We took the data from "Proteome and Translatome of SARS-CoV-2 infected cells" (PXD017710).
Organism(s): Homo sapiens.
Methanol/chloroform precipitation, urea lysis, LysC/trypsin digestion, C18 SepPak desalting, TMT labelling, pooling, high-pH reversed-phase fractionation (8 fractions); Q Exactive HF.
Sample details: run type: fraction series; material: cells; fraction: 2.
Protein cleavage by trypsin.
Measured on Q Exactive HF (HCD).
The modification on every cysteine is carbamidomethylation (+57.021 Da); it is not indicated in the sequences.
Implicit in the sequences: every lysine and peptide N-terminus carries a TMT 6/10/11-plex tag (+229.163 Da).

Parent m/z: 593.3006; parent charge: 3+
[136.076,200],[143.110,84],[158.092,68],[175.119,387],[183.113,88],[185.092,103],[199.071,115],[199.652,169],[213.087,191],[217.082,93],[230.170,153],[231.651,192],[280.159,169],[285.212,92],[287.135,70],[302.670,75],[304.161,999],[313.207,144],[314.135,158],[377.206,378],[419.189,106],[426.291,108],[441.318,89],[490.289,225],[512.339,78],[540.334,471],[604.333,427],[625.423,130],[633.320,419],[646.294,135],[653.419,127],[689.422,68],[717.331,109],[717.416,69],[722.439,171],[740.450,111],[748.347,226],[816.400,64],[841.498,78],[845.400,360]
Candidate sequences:
#1 M[+15.9949]INLSEPDTIDER - 0.99
PTMs: oxidation on M1 | Chemical formula: C71[13C]4H125N18[15N]O28S | Theoretical neutral mass: 1776.8767 Da | Bonds covered: 10 of 12 | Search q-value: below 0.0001 | Species: Homo sapiens | Residues whose order the peaks leave open: S5-E6, T9-I10
What each peak is: 175.119 [y1] | 304.161 [y2] | 419.189 [y3] | 633.320 [y5] | 748.347 [y6] | 845.400 [y7] | 377.206 [b1] | 490.289 [b2] | 604.333 [b3] | 717.416 [b4] | 158.092 [y1-NH3] | 287.135 [y2-NH3] | 426.291 [b2-CH4SO] | 540.334 [b3-CH4SO] | 653.419 [b4-CH4SO] | 740.450 [b5-CH4SO] | 689.422 [a4] | 185.092 [PD-CO internal] | 199.071 [SE-H2O internal] | 213.087 [PD internal] | 217.082 [SE internal] | 314.135 [SEP internal] | 230.170 [cleaved tag]